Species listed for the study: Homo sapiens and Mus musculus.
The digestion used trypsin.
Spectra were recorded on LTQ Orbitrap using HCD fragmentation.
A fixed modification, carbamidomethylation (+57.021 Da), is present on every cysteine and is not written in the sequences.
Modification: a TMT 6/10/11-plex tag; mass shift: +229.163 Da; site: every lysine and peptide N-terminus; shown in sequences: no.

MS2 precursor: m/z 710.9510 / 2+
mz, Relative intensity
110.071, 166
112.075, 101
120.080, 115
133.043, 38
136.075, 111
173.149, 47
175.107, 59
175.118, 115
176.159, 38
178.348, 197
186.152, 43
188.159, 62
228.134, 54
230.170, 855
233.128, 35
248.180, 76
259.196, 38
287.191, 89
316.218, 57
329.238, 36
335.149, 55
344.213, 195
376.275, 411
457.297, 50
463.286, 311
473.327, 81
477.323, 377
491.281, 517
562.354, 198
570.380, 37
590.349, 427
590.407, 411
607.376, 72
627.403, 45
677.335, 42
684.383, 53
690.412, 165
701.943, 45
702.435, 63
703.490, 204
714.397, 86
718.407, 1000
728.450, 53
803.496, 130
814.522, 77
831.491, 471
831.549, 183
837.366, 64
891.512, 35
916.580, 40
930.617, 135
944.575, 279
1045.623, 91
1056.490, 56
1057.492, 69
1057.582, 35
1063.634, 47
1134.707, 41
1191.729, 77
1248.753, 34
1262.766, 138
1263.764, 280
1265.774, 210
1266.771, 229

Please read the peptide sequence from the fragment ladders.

Precursor m/z 710.9510 at 2+ works out to 1419.887 Da neutral mass.

y ladder from the C-terminus, baseline water + proton = 19.018:
y1 376.275: +357.257 = K(+229.16)
y2 477.323: +101.048 = T
y3 590.407: +113.084 = L/I
y4 703.490: +113.083 = L/I
y5 831.549: +128.059 = Q
y6 930.617: +99.068 = V
y8 1134.707: +204.090 = a mass that would fit F + G
From the last y ion up to MH+: 286.19 = G with the terminal +229.16

With a proton (1.007) as the starting point, the b ladder from the N-terminus reads:
b1 287.191: +286.184 = G with the terminal +229.16
b2 344.213: +57.022 = G
b3 491.281: +147.068 = F
b4 590.349: +99.068 = V
b5 718.407: +128.058 = Q
b6 831.491: +113.084 = L/I
b7 944.575: +113.084 = L/I
b8 1045.623: +101.048 = T
End of the b ladder to MH+ - H2O: 357.26 = K(+229.16)

Peptide match GGFVQILTK; calc. mass 1419.886 Da. Telling L from I takes more than these masses.

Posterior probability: 0.99
Ion assignments: b5 = 718.407 | cleaved tag = 230.170 | b3 = 491.281 | b6 = 831.491 | b4 = 590.349 | y3 = 590.407 | y1 = 376.275 | y2 = 477.323 | a3 = 463.286 | b7 = 944.575 | y4 = 703.490 | a4 = 562.354 | b2 = 344.213 | y5 = 831.549 | a5 = 690.412 | y6 = 930.617 | a6 = 803.496 | imm. F = 120.080 | b8 = 1045.623 | b1 = 287.191 | y5-NH3 = 814.522 | parent-NH3^2 = 702.435 | a2 = 316.218 | internal-VQ = 228.134 | y6-NH3^2 = 457.297 | parent-H2O^2 = 701.943 | y8 = 1134.707 | a7 = 916.580 | a1 = 259.196